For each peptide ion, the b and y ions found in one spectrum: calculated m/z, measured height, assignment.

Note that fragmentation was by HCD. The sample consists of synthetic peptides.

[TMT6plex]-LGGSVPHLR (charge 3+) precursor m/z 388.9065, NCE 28
#1 175.12 <7.0> <y1>
#2 213.13 <9.0> <y3++>
#3 261.66 <81.0> <y4++>
#4 288.20 <11.0> <y2>
#5 311.20 <1.0> <y5++>
#6 343.25 <3.0> <b1>
#7 400.28 <2.0> <b2>
#8 425.26 <26.0> <y3>
#9 439.26 <1.0> <b7++>
#10 457.30 <12.0> <b3>
#11 522.31 <100.0> <y4>
#12 544.33 <94.0> <b4>
#13 621.38 <1.0> <y5>
#14 643.40 <21.0> <b5>

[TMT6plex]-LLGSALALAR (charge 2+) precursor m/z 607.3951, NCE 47
#1 175.12 <96.0> <y1>
#2 246.16 <13.0> <y2>
#3 343.25 <56.0> <b1>
#4 359.24 <8.0> <y3>
#5 430.28 <10.0> <y4>
#6 456.34 <21.0> <b2>
#7 513.36 <14.0> <b3>
#8 543.36 <6.0> <y5>
#9 600.39 <56.0> <b4>
#10 614.40 <6.0> <y6>
#11 671.43 <100.0> <b5>
#12 701.43 <6.0> <y7>
#13 758.45 <19.0> <y8>
#14 784.51 <49.0> <b6>
#15 855.55 <24.0> <b7>
#16 871.54 <24.0> <y9>
#17 968.63 <2.0> <b8>

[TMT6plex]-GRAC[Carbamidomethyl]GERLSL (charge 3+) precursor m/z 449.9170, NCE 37
#1 132.10 <77.4> <y1>
#2 219.13 <74.2> <y2>
#3 222.15 <35.5> <b2++>
#4 257.67 <9.7> <b3++>
#5 287.19 <12.9> <b1>
#6 337.68 <16.1> <b4++>
#7 366.19 <22.6> <b5++>
#8 417.71 <9.7> <y7++>
#9 430.72 <100.0> <b6++>
#10 488.32 <22.6> <y4>
#11 508.77 <9.7> <b7++>
#12 514.33 <25.8> <b3>
#13 617.36 <12.9> <y5>
#14 674.38 <58.1> <y6>
#15 834.41 <22.6> <y7>
#16 860.42 <6.5> <b6>
#17 905.45 <12.9> <y8>

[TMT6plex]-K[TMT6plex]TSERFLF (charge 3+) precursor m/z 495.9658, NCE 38
#1 166.09 <88.6> <y1>
#2 279.17 <28.6> <y2>
#3 294.22 <31.4> <b1++>
#4 344.74 <22.9> <b2++>
#5 388.26 <45.7> <b3++>
#6 452.78 <100.0> <b4++>
#7 530.83 <11.4> <b5++>
#8 582.34 <85.7> <y4>
#9 604.36 <2.9> <b6++>
#10 711.38 <5.7> <y5>
#11 798.41 <11.4> <y6>
#12 899.46 <20.0> <y7>

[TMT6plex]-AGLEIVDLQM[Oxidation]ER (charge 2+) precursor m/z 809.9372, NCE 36
#1 175.12 <62.0> <y1>
#2 301.21 <45.6> <b1>
#3 304.16 <15.2> <y2>
#4 358.23 <29.1> <b2>
#5 451.20 <2.5> <y3>
#6 471.31 <32.9> <b3>
#7 579.26 <1.3> <y4>
#8 600.36 <81.0> <b4>
#9 692.34 <24.0> <y5>
#10 713.44 <53.2> <b5>
#11 807.37 <2.5> <y6>
#12 812.51 <29.1> <b6>
#13 906.43 <2.5> <y7>
#14 927.53 <100.0> <b7>
#15 1019.52 <2.5> <y8>
#16 1040.62 <16.5> <b8>
#17 1148.56 <1.3> <y9>
#18 1168.68 <8.9> <b9>
#19 1318.67 <2.5> <y11>

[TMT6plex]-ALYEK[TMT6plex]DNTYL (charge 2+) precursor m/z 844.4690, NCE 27
#1 295.17 <2.0> <y2>
#2 301.21 <21.0> <b1>
#3 414.29 <20.0> <b2>
#4 532.33 <10.0> <b5++>
#5 577.35 <8.0> <b3>
#6 589.84 <100.0> <b6++>
#7 646.87 <19.0> <b7++>
#8 697.39 <56.0> <b8++>
#9 706.40 <10.0> <b4>
#10 778.92 <78.0> <b9++>
#11 982.54 <6.0> <y6>
#12 1111.58 <5.0> <y7>
#13 1178.68 <1.0> <b6>
#14 1274.65 <7.0> <y8>
#15 1387.73 <5.0> <y9>

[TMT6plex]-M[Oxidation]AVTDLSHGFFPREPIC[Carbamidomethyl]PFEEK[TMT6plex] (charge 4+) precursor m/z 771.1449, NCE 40
#1 376.28 <78.0> <y1>
#2 377.21 <11.0> <b1>
#3 439.74 <11.0> <y5++>
#4 448.24 <19.0> <b2>
#5 505.32 <59.0> <y2>
#6 519.76 <6.0> <y6++>
#7 550.78 <5.0> <b8++>
#8 576.30 <3.0> <y7++>
#9 579.29 <11.0> <b9++>
#10 624.83 <3.0> <y8++>
#11 634.36 <60.0> <y3>
#12 644.33 <5.0> <b15+++>
#13 648.36 <6.0> <b4>
#14 652.83 <5.0> <b10++>
#15 707.03 <3.0> <y15+++>
#16 726.36 <8.0> <b11++>
#17 763.39 <58.0> <b5>
#18 767.40 <3.0> <y10++>
#19 781.43 <44.0> <y4>
#20 815.93 <33.0> <y11++>
#21 876.47 <20.0> <b6>
#22 878.48 <88.0> <y5>
#23 889.46 <24.0> <y12++>
#24 963.00 <29.0> <y13++>
#25 963.50 <56.0> <b7>
#26 991.51 <100.0> <y14++>
#27 1038.51 <23.0> <y6>
#28 1060.04 <18.0> <y15++>
#29 1103.55 <11.0> <y16++>
#30 1151.60 <4.0> <y7>
#31 1160.09 <3.0> <y17++>
#32 1248.65 <17.0> <y8>
#33 1268.13 <5.0> <y19++>
#34 1377.69 <3.0> <y9>

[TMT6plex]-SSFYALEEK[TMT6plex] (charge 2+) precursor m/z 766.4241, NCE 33
#1 317.20 <58.0> <b1>
#2 374.23 <2.0> <y4++>
#3 376.28 <100.0> <y1>
#4 404.23 <58.0> <b2>
#5 505.32 <80.0> <y2>
#6 551.30 <77.0> <b3>
#7 634.36 <65.0> <y3>
#8 714.37 <75.0> <b4>
#9 747.45 <65.0> <y4>
#10 785.40 <92.0> <b5>
#11 818.48 <77.0> <y5>
#12 898.49 <48.0> <b6>
#13 981.55 <44.0> <y6>
#14 1027.53 <46.0> <b7>
#15 1128.61 <24.0> <y7>
#16 1156.57 <30.0> <b8>
#17 1215.65 <26.0> <y8>

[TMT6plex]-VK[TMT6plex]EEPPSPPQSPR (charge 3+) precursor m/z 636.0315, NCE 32
#1 175.12 <2.0> <y1>
#2 272.17 <3.0> <y2>
#3 292.66 <1.0> <y5++>
#4 329.24 <3.0> <b1>
#5 341.19 <11.0> <y6++>
#6 343.75 <4.0> <b2++>
#7 359.20 <1.0> <y3>
#8 408.27 <20.0> <b3++>
#9 433.23 <3.0> <y8++>
#10 472.79 <100.0> <b4++>
#11 481.76 <30.0> <y9++>
#12 521.32 <33.0> <b5++>
#13 569.85 <3.0> <b6++>
#14 584.32 <6.0> <y5>
#15 613.36 <28.0> <b7++>
#16 661.89 <2.0> <b8++>
#17 681.37 <17.0> <y6>
#18 686.50 <1.0> <b2>
#19 768.40 <6.0> <y7>
#20 774.45 <5.0> <b10++>
#21 789.43 <10.0> <y12++>
#22 815.54 <3.0> <b3>
#23 817.96 <5.0> <b11++>
#24 865.45 <21.0> <y8>
#25 944.58 <18.0> <b4>
#26 962.51 <51.0> <y9>
#27 1091.55 <5.0> <y10>
#28 1220.59 <2.0> <y11>
#29 1225.72 <4.0> <b7>

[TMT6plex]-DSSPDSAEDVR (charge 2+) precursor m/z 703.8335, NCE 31
#1 175.12 <8.0> <y1>
#2 274.19 <100.0> <y2>
#3 345.20 <8.0> <b1>
#4 389.21 <4.0> <y3>
#5 432.23 <3.0> <b2>
#6 519.26 <6.0> <b3>
#7 676.33 <12.0> <y6>
#8 731.34 <13.0> <b5>
#9 818.37 <1.0> <b6>
#10 888.41 <2.0> <y8>
#11 889.41 <2.0> <b7>
#12 1018.45 <2.0> <b8>
#13 1062.47 <2.0> <y10>
#14 1133.48 <17.0> <b9>

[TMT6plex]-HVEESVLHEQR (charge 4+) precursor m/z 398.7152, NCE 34
#1 175.12 <23.0> <y1>
#2 184.12 <18.0> <b1++>
#3 233.65 <3.0> <b2++>
#4 285.14 <34.0> <y4++>
#5 298.17 <15.0> <b3++>
#6 303.18 <33.0> <y2>
#7 341.69 <15.0> <y5++>
#8 362.70 <16.0> <b4++>
#9 367.23 <100.0> <b1>
#10 387.55 <2.0> <b8+++>
#11 391.22 <5.0> <y6++>
#12 406.21 <25.0> <b5++>
#13 432.22 <45.0> <y3>
#14 434.74 <15.0> <y7++>
#15 466.30 <13.0> <b2>
#16 499.26 <7.0> <y8++>
#17 563.78 <8.0> <y9++>
#18 569.28 <45.0> <y4>
#19 595.34 <6.0> <b3>
#20 682.36 <23.0> <y5>
#21 724.38 <4.0> <b4>
#22 781.43 <3.0> <y6>
#23 811.41 <9.0> <b5>
#24 868.46 <7.0> <y7>
#25 910.48 <5.0> <b6>

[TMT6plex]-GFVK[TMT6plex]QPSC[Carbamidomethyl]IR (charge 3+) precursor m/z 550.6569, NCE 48
#1 175.12 <100.0> <y1>
#2 287.19 <50.0> <b1>
#3 288.20 <18.0> <y2>
#4 434.26 <85.0> <b2>
#5 445.80 <88.0> <b4++>
#6 448.23 <11.0> <y3>
#7 509.83 <60.0> <b5++>
#8 533.33 <40.0> <b3>
#9 535.27 <9.0> <y4>
#10 558.35 <3.0> <b6++>
#11 559.32 <3.0> <y7++>
#12 601.87 <10.0> <b7++>
#13 608.86 <4.0> <y8++>
#14 632.32 <47.0> <y5>
#15 738.43 <2.0> <b9++>
#16 760.38 <11.0> <y6>
#17 1117.63 <2.0> <y7>

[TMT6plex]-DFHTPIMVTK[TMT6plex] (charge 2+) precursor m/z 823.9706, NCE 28
#1 345.20 <24.0> <b1>
#2 376.28 <17.0> <y1>
#3 477.32 <21.0> <y2>
#4 492.27 <22.0> <b2>
#5 576.39 <10.0> <y3>
#6 578.34 <3.0> <y8++>
#7 629.32 <38.0> <b3>
#8 651.88 <3.0> <y9++>
#9 707.43 <13.0> <y4>
#10 730.37 <60.0> <b4>
#11 820.52 <4.0> <y5>
#12 917.57 <100.0> <y6>
#13 940.51 <6.0> <b6>
#14 1018.62 <21.0> <y7>
#15 1071.55 <5.0> <b7>
#16 1155.68 <11.0> <y8>
#17 1170.62 <6.0> <b8>
#18 1271.67 <3.0> <b9>
#19 1302.74 <9.0> <y9>

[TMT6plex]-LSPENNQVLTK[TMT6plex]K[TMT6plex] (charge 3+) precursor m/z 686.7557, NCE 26
#1 343.25 <77.0> <b1>
#2 367.27 <10.0> <y2++>
#3 376.28 <49.0> <y1>
#4 417.79 <35.0> <y3++>
#5 430.29 <82.0> <b2>
#6 474.34 <55.0> <y4++>
#7 523.87 <26.0> <y5++>
#8 587.90 <17.0> <y6++>
#9 644.92 <16.0> <y7++>
#10 656.38 <36.0> <b4>
#11 701.94 <45.0> <y8++>
#12 733.53 <20.0> <y2>
#13 766.46 <5.0> <y9++>
#14 770.42 <18.0> <b5>
#15 814.99 <99.0> <y10++>
#16 834.58 <36.0> <y3>
#17 842.00 <29.0> <b11++>
#18 858.51 <100.0> <y11++>
#19 884.47 <13.0> <b6>
#20 947.67 <49.0> <y4>
#21 1012.53 <20.0> <b7>
#22 1046.73 <15.0> <y5>
#23 1111.59 <13.0> <b8>
#24 1224.68 <6.0> <b9>